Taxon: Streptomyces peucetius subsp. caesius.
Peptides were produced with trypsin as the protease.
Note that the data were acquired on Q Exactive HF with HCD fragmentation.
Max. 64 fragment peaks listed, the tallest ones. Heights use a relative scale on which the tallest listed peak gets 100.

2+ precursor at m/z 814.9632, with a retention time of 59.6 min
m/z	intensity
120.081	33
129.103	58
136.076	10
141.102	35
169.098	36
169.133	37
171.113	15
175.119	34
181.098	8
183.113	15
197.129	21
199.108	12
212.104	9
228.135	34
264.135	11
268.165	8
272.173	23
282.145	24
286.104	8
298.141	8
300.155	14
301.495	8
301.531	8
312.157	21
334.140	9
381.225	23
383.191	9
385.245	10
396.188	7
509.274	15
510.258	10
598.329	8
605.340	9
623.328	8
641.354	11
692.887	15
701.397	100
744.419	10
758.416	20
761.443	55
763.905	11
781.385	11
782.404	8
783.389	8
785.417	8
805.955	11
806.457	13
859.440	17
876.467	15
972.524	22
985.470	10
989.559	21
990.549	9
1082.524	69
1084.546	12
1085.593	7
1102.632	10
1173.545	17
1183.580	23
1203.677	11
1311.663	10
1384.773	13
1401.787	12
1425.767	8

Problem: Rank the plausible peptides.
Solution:
1) INPTTIIDFVSRPR - confident

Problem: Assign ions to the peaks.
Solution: 701.397 is y12 2+, 761.443 is y6, 228.135 is b2, 175.119 is y1, 120.081 is Imm-F, 282.145 is internal PTT-H2O, 272.173 is y2, 972.524 is y8-NH3, 989.559 is y8, 758.416 is y13 2+, 859.440 is y7-NH3, 876.467 is y7, 171.113 is internal PT-CO, 692.887 is y12-NH3 2+, 509.274 is b5-H2O, 300.155 is internal PTT, 1384.773 is y12-NH3, 806.457 is p-NH3 2+, 1401.787 is y12, 199.108 is internal PT, 641.354 is internal PTTIID, 805.955 is p-H2O 2+, 1203.677 is y10, 744.419 is y6-NH3, 510.258 is b5-NH3, 1102.632 is y9, 212.104 is internal NP, 181.098 is internal PT-H2O

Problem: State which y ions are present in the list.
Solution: y1, y2, y6, y7, y8, y9, y10, y12 and y13.